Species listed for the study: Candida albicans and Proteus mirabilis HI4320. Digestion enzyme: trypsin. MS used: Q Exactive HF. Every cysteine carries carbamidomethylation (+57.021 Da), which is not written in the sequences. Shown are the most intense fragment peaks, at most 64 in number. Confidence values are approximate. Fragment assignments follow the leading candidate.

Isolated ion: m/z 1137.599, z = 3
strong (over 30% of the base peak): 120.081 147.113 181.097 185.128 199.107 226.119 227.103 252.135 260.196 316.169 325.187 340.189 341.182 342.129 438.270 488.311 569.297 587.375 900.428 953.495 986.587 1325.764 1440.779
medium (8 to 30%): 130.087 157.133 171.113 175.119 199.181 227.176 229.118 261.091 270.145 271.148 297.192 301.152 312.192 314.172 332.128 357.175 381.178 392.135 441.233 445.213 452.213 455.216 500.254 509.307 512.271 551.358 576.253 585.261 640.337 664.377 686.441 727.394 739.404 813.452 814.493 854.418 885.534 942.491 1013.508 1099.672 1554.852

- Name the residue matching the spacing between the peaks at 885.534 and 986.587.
  The interval measures 101.053 and matches threonine (T), residue mass 101.048.

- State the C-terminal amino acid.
  K = lysine.

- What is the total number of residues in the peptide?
  31 residues.

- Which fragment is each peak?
  147.113 -> y1; 260.196 -> y2; 488.311 -> y4; 587.375 -> y5; 686.441 -> y6; 814.493 -> y7; 885.534 -> y8; 986.587 -> y9; 1099.672 -> y10; 1325.764 -> y12; 1440.779 -> y13; 185.128 -> b2; 316.169 -> b3; 576.253 -> b5; 900.428 -> b8; 1013.508 -> b9; 130.087 -> y1-NH3; 157.133 -> a2; 252.135 -> int PTA-H2O; 270.145 -> int PTA; 301.152 -> int TAQ; 314.172 -> int VVD; 325.187 -> int PQV; 341.182 -> int PTAA; 342.129 -> int DEP; 438.270 -> int PQVL; 441.233 -> int PEIT; 455.216 -> int LDPE; 512.271 -> int PEITA; 551.358 -> int PQVLL; 120.081 -> F immonium

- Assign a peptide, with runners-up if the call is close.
  ALMMEPQVLLFDEPTAALDPEITAQVVDIIK, probability 0.99